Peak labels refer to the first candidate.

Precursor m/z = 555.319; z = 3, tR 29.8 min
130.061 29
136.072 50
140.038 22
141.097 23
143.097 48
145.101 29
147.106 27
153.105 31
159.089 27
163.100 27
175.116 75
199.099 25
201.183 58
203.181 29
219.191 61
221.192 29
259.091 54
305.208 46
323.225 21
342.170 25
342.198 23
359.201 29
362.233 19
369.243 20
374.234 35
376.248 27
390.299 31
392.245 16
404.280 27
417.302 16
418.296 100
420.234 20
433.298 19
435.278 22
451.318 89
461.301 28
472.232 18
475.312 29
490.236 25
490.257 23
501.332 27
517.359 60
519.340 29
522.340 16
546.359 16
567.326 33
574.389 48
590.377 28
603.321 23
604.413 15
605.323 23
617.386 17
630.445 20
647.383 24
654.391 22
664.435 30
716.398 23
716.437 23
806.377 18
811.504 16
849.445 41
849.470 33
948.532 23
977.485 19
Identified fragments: 175.12 y1, 359.20 y3, 490.24 y4, 603.32 y5, 716.40 y6, 418.30 b1, 519.34 b2, 590.38 b3, 849.47 b6, 948.53 b7, 342.17 y3-NH3, 472.23 y4-H2O, 501.33 b2-H2O, 716.44 b5-H2O, 390.30 a1, 305.21 tag ion
Proposed sequence: [iTRAQ8plex]-ITAGSDVLLMPSR
Certainty: very high, 99%
Theoretical neutral mass: 1662.9281 Da
Bond coverage: 9 of 12
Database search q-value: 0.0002
Protein match: starch synthase (Ahy_A10g047675, A0A445B339)
Species: Arachis hypogaea
Observed mass: 1662.935 Da

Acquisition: Source species: Arachis hypogaea. Conditions of this sample: run type: fraction series; material: shell; extract: high-pH reversed-phase peptide fraction; itraq channels: mixed treatment conditions. The protease used was trypsin. Analysis was carried out on TripleTOF 5600.